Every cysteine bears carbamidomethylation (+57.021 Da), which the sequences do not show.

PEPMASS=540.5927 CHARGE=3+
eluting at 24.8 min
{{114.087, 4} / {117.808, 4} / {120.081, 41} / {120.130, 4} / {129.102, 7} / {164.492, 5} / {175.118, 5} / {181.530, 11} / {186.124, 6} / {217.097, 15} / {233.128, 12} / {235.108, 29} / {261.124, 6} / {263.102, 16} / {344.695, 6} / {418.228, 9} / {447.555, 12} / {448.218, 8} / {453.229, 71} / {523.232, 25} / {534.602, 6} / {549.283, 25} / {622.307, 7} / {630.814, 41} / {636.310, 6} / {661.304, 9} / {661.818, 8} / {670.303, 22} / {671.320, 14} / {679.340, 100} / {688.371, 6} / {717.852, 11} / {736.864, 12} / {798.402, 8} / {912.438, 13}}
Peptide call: FDPYGKNKFSTCR
ID confidence: 99%
Mods: only the fixed ones | Share of listed intensity explained: 75% | Cleavages seen: 8 of 12 | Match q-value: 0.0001 | Neutral mass: 1618.756 Da | Order taken from the database: Y4-K6, S10-C12
Fragment matches: imm F = 120.081 | y1 = 175.118 | GK internal = 186.124 | PY-CO internal = 233.128 | a2 = 235.108 | PY internal = 261.124 | b2 = 263.102 | y11^3 = 453.229 | y4 = 523.232 | b9^2 = 549.283 | y10-NH3^2 = 622.307 | y10^2 = 630.814 | y5 = 670.303 | y11^2 = 679.340 | y12^2 = 736.864 | y6 = 798.402 | y7 = 912.438

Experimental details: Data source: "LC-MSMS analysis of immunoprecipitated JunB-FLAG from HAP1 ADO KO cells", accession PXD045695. Source organism: Homo sapiens. Recorded for this sample: strain: HAP1; material: cells; genotype: ADO knockout, transfected with JUNB-FLAG plasmid; health: chronic myelogenous leukemia derived cell line; treatment: non-targeting control siRNA; dose: 25 nM siRNA; medium: IMDM; extract: JUNB-FLAG immunoprecipitation (Flag-Trap), Arg-C digest. Which instrument and fragmentation? Orbitrap Eclipse and HCD.